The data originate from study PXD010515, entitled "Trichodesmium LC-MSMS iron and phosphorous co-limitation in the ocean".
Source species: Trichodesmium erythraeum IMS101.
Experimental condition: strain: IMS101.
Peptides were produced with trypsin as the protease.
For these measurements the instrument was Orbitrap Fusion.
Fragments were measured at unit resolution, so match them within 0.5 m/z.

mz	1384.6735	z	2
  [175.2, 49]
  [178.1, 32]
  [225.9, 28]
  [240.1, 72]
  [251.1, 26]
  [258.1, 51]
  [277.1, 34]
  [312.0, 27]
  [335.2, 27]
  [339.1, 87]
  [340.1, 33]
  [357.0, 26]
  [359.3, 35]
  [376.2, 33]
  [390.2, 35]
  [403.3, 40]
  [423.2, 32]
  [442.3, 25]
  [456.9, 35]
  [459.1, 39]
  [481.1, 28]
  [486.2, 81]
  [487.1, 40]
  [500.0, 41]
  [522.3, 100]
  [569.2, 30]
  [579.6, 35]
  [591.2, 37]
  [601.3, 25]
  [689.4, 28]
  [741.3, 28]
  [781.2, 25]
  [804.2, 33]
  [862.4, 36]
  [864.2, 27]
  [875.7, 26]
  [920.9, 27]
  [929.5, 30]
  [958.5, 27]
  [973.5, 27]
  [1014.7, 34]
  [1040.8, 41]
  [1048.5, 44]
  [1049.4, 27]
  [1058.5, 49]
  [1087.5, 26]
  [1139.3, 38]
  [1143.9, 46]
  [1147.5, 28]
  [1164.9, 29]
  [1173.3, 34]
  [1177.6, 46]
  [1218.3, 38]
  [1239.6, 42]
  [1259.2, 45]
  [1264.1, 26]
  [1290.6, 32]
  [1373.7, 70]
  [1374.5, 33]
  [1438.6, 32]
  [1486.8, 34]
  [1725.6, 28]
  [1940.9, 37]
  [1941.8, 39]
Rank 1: EQVFEMPTGGAAIM[Oxidation]NQGENLLYLAR
Reliability: probable
Modified residues: oxidation on M14 | Precursor error: +0.5 ppm | Matched intensity: 34% | Observed mass: 2767.332 Da | Order not shown by the fragments: E1-Q2, F4-G9, G10-A11, I13-M14, N15-Q16, G17-E18, N19-L21, L23-A24
Interpreted peaks: y1+ 175.2, b2-H2O+ 240.1, b2+ 258.1, b3-H2O+ 339.1, b3+ 357.0, y3+ 359.3, b4-H2O+ 486.2, y4+ 522.3, y7+ 862.4, y16++ 875.7, y8-H2O+ 973.5, y9+ 1048.5, y9+ 13C 1049.4, b10-H2O+ 1058.5, b11+ 1147.5, b12+ 1218.3, y11+ 1290.6